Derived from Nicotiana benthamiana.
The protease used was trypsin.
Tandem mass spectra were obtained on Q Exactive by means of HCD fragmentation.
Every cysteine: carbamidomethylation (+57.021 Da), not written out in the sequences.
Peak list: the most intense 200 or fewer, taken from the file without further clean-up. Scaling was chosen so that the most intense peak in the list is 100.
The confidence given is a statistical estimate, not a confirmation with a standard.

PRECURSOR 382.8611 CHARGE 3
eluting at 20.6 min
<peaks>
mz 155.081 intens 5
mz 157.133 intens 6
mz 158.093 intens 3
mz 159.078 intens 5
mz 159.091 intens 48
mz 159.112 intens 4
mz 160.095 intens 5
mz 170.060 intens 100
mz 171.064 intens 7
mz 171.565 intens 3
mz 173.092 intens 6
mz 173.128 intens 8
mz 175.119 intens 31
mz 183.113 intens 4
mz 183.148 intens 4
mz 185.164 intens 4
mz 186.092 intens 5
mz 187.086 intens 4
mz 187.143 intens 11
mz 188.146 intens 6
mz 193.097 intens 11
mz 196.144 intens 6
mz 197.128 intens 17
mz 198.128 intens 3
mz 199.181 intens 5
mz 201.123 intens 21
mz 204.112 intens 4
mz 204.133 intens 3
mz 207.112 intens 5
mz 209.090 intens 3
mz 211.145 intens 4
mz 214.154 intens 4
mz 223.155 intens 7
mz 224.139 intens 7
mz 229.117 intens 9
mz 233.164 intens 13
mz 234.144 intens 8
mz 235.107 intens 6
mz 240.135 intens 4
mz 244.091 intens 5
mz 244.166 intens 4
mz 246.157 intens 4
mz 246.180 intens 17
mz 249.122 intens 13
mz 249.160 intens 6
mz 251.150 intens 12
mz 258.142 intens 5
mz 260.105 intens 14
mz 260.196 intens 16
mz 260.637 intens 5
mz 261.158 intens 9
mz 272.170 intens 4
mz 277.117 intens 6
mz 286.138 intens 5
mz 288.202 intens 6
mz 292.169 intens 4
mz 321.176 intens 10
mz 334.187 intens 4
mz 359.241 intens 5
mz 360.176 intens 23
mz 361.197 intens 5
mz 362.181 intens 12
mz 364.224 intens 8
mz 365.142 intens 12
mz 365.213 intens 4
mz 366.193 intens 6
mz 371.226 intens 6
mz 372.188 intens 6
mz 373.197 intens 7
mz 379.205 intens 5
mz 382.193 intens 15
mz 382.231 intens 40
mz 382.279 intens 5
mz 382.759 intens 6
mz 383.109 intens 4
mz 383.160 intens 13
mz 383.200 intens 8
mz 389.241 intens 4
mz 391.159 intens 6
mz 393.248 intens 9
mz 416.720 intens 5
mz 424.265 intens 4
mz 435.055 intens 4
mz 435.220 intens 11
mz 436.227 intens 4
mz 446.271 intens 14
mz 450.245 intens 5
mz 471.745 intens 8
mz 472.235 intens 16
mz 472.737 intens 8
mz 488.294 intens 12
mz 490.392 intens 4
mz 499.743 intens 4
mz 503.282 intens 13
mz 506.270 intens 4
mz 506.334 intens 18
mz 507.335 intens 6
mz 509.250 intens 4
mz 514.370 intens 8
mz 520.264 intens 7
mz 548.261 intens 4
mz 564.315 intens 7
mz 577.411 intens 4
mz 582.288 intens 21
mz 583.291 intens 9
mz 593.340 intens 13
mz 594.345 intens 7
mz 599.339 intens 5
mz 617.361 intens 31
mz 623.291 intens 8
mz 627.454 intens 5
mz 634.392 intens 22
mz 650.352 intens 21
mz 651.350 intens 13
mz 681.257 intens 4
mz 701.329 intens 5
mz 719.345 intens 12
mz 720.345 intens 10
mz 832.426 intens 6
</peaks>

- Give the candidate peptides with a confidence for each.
  WQLHFNSSK (firm)

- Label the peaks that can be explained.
  Imm-W at 159.091, y6²⁺ at 360.176, y5 at 582.288, y8-NH3²⁺ at 472.235, y6 at 719.345, y4 at 435.220, y3 at 321.176, y6 iso1 at 720.345, y5 iso1 at 583.291, y2 at 234.144, y8-H2O²⁺ at 471.745, y8-NH3²⁺ iso1 at 472.737, y7 at 832.426, Imm-W iso1 at 160.095, y6-H2O at 701.329, y7²⁺ at 416.720, b4-NH3 at 548.261, y4 iso1 at 436.227

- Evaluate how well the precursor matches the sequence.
  Referenced to the computed m/z of 382.8612, the error is -0.3 ppm.

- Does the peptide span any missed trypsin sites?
  None were missed.